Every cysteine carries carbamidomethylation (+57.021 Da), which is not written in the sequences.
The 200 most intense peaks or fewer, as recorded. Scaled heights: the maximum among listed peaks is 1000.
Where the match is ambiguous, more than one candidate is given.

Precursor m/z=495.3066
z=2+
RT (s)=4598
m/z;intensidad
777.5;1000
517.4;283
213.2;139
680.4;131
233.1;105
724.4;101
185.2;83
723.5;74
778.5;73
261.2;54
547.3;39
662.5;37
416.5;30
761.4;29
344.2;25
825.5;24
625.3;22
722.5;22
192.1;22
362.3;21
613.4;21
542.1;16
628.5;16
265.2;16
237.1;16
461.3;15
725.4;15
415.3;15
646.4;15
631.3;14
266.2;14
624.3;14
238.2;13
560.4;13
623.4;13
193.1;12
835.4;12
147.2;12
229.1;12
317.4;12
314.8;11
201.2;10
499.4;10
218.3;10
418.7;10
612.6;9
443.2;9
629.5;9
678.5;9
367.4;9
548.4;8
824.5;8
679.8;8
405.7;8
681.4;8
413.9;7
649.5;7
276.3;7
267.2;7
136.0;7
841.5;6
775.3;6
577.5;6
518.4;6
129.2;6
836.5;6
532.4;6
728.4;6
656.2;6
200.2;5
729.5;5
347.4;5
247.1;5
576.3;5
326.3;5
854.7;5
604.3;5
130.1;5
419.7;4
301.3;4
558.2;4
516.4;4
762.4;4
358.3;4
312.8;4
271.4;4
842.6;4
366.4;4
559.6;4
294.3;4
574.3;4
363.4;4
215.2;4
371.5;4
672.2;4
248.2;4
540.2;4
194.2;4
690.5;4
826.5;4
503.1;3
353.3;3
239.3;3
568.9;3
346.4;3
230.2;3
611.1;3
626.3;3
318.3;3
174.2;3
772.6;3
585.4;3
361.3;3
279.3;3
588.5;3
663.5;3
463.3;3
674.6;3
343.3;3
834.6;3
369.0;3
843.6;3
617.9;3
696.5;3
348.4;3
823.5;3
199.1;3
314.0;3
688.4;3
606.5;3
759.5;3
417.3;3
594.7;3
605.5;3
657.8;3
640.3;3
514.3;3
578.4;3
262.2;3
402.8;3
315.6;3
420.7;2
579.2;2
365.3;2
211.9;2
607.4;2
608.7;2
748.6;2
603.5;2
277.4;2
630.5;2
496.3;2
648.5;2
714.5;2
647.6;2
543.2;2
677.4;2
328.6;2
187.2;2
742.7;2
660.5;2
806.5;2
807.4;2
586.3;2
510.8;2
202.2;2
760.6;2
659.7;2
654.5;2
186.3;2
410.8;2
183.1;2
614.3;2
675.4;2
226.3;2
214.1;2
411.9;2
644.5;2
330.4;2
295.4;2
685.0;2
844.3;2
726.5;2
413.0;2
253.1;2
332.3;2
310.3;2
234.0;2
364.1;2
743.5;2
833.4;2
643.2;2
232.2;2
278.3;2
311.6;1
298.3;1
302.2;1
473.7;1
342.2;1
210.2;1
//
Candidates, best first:
* LVPYTVVAK [0.99]
Modified residues: none | Calculated monoisotopic mass: 988.5957 Da | Precursor mass error: +3.0 ppm | Matched intensity: 57% | Bond coverage: 4 of 8 | Protein match: Chaperone protein DnaK (dnaK, Q6MNF8) | Residues: 86-94 | Protein's organism: Bdellovibrio bacteriovorus | Neutral mass: 988.599 Da
Marked peaks:
185.2,a(2)
213.2,b(2)
416.5,y(4)
417.3,y(4)+i
517.4,y(5)
518.4,y(5)+i
662.5,y(6)-H2O
663.5,y(6)-H2O+i
680.4,y(6)
681.4,y(6)+i
777.5,y(7)
778.5,y(7)+i
825.5,b(8)-H2O
826.5,b(8)-H2O+i

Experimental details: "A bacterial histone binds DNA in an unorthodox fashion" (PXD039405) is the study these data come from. Sample conditions: organism: Bdellovibrio bacteriovorus; material: cells; extract: sucrose gradient top fraction (soluble cytosolic proteins); method: LTQ Orbitrap Velos, CID, 120 min stepped gradient. The proteins had been digested by trypsin. Fragmentation method: CID. Fragments were measured at unit resolution, so match them within 0.5 m/z.